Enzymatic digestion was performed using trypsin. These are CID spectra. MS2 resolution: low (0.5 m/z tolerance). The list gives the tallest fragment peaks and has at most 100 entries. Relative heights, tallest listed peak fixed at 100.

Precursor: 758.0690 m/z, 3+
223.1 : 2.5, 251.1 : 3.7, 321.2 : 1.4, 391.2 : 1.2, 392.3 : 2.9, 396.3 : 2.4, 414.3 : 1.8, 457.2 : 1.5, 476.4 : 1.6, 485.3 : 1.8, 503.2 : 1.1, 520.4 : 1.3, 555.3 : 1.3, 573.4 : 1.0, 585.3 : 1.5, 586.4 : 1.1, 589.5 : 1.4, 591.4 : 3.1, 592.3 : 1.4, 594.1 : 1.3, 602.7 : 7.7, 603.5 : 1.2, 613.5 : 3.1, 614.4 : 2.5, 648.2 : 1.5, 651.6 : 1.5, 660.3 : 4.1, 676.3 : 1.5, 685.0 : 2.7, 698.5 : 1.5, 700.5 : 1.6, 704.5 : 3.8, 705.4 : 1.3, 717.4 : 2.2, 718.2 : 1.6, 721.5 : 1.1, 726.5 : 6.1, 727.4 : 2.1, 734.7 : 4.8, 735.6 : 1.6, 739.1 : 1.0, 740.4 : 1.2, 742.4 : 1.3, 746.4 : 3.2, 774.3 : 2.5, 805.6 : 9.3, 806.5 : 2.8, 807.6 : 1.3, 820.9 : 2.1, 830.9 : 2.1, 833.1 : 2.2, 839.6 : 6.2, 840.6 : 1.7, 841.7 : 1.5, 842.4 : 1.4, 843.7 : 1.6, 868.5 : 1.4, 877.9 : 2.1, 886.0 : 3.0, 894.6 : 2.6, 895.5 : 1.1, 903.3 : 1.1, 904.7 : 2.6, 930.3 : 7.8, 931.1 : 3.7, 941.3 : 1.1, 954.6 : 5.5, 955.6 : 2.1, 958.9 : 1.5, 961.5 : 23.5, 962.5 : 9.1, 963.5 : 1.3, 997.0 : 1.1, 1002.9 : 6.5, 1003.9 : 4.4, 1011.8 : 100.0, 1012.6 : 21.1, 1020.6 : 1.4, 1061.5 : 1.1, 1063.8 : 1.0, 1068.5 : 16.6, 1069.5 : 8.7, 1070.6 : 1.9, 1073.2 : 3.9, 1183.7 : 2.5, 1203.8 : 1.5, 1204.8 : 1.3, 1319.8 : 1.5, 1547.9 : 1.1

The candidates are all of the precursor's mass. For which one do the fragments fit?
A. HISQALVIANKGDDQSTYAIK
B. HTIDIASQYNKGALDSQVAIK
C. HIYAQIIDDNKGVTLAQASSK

C
The b and y ion matches total 9 for A, 5 for B and 32 for C.

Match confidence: 99%
Identified fragments: [(251.1, "b2"), (392.3, "y4"), (591.4, "y6"), (592.3, "y6 iso1"), (613.5, "b5"), (685.0, "b12^2+"), (704.5, "y7"), (705.4, "y7 iso1"), (717.4, "y14^2+"), (726.5, "b6"), (727.4, "b6 iso1"), (734.7, "b13^2+"), (805.6, "y8"), (806.5, "y8 iso1"), (839.6, "b7"), (840.6, "b7 iso1"), (894.6, "y17^2+"), (904.7, "y9"), (930.3, "y18^2+"), (954.6, "b8"), (955.6, "b8 iso1"), (961.5, "y10"), (962.5, "y10 iso1"), (1011.8, "y19^2+"), (1068.5, "y20^2+"), (1183.7, "b10")]